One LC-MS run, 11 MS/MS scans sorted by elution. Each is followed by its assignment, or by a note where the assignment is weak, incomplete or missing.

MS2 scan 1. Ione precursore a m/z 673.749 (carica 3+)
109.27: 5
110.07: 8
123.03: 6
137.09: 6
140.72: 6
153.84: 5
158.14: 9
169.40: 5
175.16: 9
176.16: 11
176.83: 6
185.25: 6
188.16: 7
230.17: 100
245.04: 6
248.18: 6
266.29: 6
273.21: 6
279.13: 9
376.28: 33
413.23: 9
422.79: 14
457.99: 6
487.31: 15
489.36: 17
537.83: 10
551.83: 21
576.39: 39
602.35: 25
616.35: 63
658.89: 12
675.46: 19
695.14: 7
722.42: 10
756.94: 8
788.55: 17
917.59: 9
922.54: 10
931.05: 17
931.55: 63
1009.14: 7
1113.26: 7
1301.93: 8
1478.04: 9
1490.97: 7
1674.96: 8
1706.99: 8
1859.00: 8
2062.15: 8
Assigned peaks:
ion	m/z
y1	376.28
y2	489.36
y3	576.39
y4	675.46
y5	788.55
y6	917.59
b3++	422.79
b4++	487.31
b5++	551.83
b6++	616.35
b8++	722.42
b9-H2O++	756.94
intact tag	230.17
Top hit: [TMT6plex]-KK[TMT6plex]EEEELVSLK[TMT6plex]
ID confidence: 80%
Also possible: K[TMT6plex]K[TMT6plex]EEEELVSLK[TMT6plex], probability 15%
The doubt is over which residue is modified.
Observed mass: 2018.225 Da

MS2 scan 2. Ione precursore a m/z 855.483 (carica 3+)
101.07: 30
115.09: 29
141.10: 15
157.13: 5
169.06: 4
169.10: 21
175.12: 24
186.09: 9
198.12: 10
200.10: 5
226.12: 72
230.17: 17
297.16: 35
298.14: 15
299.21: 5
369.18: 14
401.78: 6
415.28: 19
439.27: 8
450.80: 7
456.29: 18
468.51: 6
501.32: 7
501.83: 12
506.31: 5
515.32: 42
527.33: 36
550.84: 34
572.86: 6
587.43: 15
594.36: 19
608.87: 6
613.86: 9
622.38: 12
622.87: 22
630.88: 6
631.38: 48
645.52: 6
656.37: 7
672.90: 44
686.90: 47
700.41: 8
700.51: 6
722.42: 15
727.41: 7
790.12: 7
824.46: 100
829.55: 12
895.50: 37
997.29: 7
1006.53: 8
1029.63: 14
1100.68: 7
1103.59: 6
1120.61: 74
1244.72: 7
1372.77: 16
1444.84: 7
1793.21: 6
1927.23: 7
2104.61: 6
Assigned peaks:
ion	m/z
y1	175.12
y4	456.29
y5	527.33
y6	656.37
y7	727.41
y8	824.46
y9	895.50
y11	1120.61
b1	587.43
b2	700.51
b3	829.55
b3++	415.28
b4++	450.80
b5	1029.63
b5++	515.32
b6	1100.68
b6++	550.84
b7++	594.36
b8	1244.72
b8++	622.87
b9	1372.77
b9++	686.90
b10++	722.42
y4-NH3	439.27
y10-NH3	1006.53
y11-NH3	1103.59
b5-H2O++	506.31
b8-H2O++	613.86
internal AP-CO	141.10
internal AP	169.10
internal GQ	186.09
internal PQ-CO	198.12
internal QA	200.10
internal PQ	226.12
internal QAP	297.16
internal PAE	298.14
internal APAE	369.18
imm. Q	101.07
intact tag	230.17
Top hit: [TMT6plex]-K[TMT6plex]LEAEASGQAPQAPAEAPLAR as its M+1 isotope
ID confidence: 99%
Chemical formula: C106[13C]8H189N29[15N]2O35
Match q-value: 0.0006
Observed mass: 2563.427 Da (M+1 peak)

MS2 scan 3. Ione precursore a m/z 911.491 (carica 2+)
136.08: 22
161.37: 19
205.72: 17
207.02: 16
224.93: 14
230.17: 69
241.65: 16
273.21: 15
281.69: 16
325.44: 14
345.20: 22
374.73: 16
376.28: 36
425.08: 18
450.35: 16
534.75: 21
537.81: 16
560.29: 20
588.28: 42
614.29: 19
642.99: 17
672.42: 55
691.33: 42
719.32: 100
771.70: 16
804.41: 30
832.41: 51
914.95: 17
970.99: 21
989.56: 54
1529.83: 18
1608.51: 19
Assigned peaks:
ion	m/z
y1	376.28
y4	672.42
y7	989.56
b1	345.20
b3	588.28
b4	719.32
b5	832.41
a3	560.29
a4	691.33
a5	804.41
internal PGYPQA	614.29
imm. Y	136.08
intact tag	230.17
Top hit: [TMT6plex]-DENMIPGYPQAK[TMT6plex] as its M+1 isotope
ID confidence: 99%
Chemical formula: C75[13C]8H131N17[15N]2O24S
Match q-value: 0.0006
Observed mass: 1820.967 Da (M+1 peak)

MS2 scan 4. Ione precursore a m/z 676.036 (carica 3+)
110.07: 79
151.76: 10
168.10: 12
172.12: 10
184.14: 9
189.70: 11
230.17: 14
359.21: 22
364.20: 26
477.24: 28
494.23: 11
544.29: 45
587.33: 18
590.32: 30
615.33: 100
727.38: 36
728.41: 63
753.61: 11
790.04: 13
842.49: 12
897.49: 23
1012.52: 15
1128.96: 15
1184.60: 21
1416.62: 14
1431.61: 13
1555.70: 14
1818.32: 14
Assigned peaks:
ion	m/z
y4	477.24
y5	590.32
y6	727.38
y6++	364.20
y8	897.49
y9	1012.52
y11	1184.60
b1	359.21
b3	544.29
b4	615.33
b5	728.41
a4	587.33
imm. H	110.07
intact tag	230.17
Top hit: [TMT6plex]-ENAALLTAN[Deamidated]GLHLSQSR as its M+1 isotope
ID confidence: 90%
Chemical formula: C83[13C]4H146N25[15N]O29
Observed mass: 2025.086 Da (M+1 peak)

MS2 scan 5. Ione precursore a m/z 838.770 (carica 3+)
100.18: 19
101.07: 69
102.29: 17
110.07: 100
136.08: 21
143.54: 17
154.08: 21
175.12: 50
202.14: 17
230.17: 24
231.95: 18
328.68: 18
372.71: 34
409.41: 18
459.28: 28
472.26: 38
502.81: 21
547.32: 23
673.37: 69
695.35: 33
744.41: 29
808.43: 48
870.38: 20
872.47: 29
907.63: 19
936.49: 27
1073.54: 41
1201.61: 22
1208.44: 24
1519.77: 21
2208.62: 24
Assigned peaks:
ion	m/z
y1	175.12
y6	695.35
y7	808.43
y8	936.49
y9	1073.54
y10	1201.61
b2	459.28
b4	673.37
b5	744.41
b6	872.47
imm. Q	101.07
imm. H	110.07
imm. Y	136.08
intact tag	230.17
Top hit: [TMT6plex]-TQVN[Deamidated]AQAEQLQHQLAGYTQR
ID confidence: 98%
Chemical formula: C104[13C]4H173N32[15N]O36
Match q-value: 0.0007
Observed mass: 2513.288 Da

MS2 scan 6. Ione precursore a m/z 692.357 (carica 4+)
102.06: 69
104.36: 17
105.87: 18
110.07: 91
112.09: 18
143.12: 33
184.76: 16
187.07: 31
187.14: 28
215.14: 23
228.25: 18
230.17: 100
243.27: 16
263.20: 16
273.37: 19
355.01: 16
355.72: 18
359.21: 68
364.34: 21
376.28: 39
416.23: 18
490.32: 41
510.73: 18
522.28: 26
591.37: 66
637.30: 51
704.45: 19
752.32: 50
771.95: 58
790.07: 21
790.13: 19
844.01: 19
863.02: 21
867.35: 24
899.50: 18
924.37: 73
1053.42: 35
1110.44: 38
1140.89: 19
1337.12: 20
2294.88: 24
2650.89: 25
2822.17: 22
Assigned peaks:
ion	m/z
y1	376.28
y2	490.32
y3	591.37
y4	704.45
y11++	771.95
b1	359.21
b2	522.28
b3	637.30
b4	752.32
b5	867.35
b6	924.37
b7	1053.42
b8	1110.44
internal GE	187.07
internal IT-CO	187.14
internal IT	215.14
imm. E	102.06
imm. H	110.07
imm. R-NH3	112.09
intact tag	230.17
Top hit: [TMT6plex]-EYDDDGEGITLFRPSHLTNK[TMT6plex] as its M+1 isotope
ID confidence: 90%
Chemical formula: C116[13C]8H191N29[15N]2O40
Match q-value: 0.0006
Observed mass: 2765.399 Da (M+1 peak)

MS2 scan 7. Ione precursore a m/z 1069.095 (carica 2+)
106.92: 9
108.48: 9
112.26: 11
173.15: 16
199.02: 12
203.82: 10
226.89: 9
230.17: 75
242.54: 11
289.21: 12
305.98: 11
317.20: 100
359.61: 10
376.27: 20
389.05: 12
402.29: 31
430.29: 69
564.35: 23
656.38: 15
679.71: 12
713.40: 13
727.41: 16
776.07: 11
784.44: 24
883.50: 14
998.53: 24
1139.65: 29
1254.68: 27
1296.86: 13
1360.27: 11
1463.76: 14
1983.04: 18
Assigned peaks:
ion	m/z
y1	376.27
y3	564.35
y4	727.41
y8	1139.65
y9	1254.68
b1	317.20
b2	430.29
b4	656.38
b5	713.40
b6	784.44
b7	883.50
b8	998.53
a1	289.21
a2	402.29
intact tag	230.17
Top hit: [TMT6plex]-SLPEGAVN[Deamidated]GIEIYSTK[TMT6plex]
ID confidence: 90%
Chemical formula: C90[13C]8H159N19[15N]2O31
Observed mass: 2136.175 Da

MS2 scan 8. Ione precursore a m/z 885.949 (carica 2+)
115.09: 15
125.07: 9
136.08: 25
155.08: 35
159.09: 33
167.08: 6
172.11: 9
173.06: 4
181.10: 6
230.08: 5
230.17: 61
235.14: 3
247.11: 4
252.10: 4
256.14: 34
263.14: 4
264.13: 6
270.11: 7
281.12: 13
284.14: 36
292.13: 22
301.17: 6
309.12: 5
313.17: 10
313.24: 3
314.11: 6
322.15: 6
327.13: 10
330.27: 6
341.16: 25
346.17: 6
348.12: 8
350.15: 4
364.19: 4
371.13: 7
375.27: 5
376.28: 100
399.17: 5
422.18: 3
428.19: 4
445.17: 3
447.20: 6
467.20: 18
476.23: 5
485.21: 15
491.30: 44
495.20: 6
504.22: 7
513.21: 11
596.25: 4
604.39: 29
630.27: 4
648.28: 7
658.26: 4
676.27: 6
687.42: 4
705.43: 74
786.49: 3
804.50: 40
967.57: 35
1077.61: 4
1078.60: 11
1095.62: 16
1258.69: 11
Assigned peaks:
ion	m/z
y1	376.28
y2	491.30
y3	604.39
y4	705.43
y5	804.50
y6	967.57
y7	1095.62
y8	1258.69
b2	173.06
b3	230.08
b4	327.13
b5	513.21
b6	676.27
y4-H2O	687.42
y5-H2O	786.49
y7-H2O	1077.61
y7-NH3	1078.60
b4-H2O	309.12
b5-H2O	495.20
b6-H2O	658.26
a5	485.21
a6	648.28
internal GP	155.08
internal YV-CO	235.14
internal PW-CO	256.14
internal YV	263.14
internal YQ-CO	264.13
internal DGP	270.11
internal PW	284.14
internal YQ	292.13
internal WY-CO	322.15
internal GPW	341.16
internal YVT-H2O	346.17
internal WY	350.15
internal YVT	364.19
internal PWY	447.20
internal GPWY	504.22
imm. Y	136.08
imm. W	159.09
intact tag	230.17
Top hit: GDGPWYQYVTIDK[TMT6plex]
ID confidence: 99%
Chemical formula: C80[13C]4H120N17[15N]O24
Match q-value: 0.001
Observed mass: 1769.883 Da

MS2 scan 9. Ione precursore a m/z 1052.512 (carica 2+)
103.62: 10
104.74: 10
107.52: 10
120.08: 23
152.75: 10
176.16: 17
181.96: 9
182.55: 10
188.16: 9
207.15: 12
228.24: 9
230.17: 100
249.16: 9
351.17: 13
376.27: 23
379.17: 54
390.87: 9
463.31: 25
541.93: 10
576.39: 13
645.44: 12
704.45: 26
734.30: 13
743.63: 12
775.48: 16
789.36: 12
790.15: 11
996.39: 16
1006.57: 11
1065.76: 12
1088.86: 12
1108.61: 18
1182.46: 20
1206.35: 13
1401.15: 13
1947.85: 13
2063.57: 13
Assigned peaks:
ion	m/z
y1	376.27
y2	463.31
y3	576.39
y4	704.45
y5	775.48
y8	1108.61
b1	379.17
b4	734.30
b6	996.39
b8	1182.46
a1	351.17
imm. F	120.08
intact tag	230.17
Top hit: [TMT6plex]-C[Methylthio]PEEFN[Deamidated]GEFAQLSK[TMT6plex]
ID confidence: 90%
Chemical formula: C87[13C]8H144N18[15N]2O29S2
Observed mass: 2103.009 Da

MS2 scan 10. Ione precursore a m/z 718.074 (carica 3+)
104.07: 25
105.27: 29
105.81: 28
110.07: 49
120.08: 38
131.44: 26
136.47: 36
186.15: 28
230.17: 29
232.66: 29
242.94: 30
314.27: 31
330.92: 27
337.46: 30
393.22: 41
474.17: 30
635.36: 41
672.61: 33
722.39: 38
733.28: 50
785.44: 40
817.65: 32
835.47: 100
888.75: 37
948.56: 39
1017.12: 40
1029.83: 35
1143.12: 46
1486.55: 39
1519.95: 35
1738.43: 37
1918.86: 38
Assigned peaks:
ion	m/z
y4	635.36
y5	722.39
y6	835.47
y7	948.56
intact tag	230.17
Top hit: [TMT6plex]-GLVPTDYVEILSSDGK[TMT6plex] as its M+1 isotope
ID confidence: 65%
Observed mass: 2151.200 Da (M+1 peak)

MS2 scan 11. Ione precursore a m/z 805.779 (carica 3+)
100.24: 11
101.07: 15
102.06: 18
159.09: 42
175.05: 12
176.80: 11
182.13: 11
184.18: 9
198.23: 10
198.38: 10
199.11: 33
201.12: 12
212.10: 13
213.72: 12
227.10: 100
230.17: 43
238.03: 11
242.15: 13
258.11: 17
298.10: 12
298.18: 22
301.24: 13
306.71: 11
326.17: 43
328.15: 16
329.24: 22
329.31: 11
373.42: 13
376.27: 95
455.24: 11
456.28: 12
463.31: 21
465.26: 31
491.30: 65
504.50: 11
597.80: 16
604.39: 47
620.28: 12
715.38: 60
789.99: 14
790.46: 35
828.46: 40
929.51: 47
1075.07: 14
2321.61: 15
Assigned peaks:
ion	m/z
y1	376.27
y2	491.30
y3	604.39
y4	790.46
b1	329.24
b4	715.38
b5	828.46
b6	929.51
a1	301.24
internal TP	199.11
internal PE	227.10
internal LQ	242.15
internal EQ	258.11
internal PEV	326.17
internal TPE	328.15
imm. Q	101.07
imm. E	102.06
imm. W	159.09
intact tag	230.17
Top hit: [TMT6plex]-VEQELTPEVLQEWLDK[TMT6plex] as its M+1 isotope
ID confidence: 98%
Chemical formula: C104[13C]8H178N22[15N]2O34
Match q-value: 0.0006
Observed mass: 2414.315 Da (M+1 peak)

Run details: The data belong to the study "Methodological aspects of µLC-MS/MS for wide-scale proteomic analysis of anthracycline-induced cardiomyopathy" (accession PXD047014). In terms of species, the sample is from Oryctolagus cuniculus. The sample: strain: New Zealand White; material: left ventricular myocardium; tmt channels: daunorubicin-treated and saline control, 3 animals each. Digestion of the proteins employed trypsin. The fragmentation method was HCD, and the measurements were made on Q Exactive.